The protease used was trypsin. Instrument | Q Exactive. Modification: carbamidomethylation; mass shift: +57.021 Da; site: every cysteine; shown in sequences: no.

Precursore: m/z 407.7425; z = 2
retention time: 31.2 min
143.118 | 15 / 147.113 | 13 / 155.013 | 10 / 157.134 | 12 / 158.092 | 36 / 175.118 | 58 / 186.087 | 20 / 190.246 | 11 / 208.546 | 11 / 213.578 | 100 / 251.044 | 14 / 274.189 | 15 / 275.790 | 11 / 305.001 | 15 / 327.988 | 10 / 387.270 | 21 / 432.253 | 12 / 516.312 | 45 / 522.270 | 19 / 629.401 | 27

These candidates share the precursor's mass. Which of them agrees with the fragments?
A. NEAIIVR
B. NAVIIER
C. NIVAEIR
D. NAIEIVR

D, that is, NAIEIVR.

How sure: 99%
Peaks accounted for:
158.092 a2
175.118 y1
186.087 b2
274.189 y2
387.270 y3
516.312 y4
629.401 y5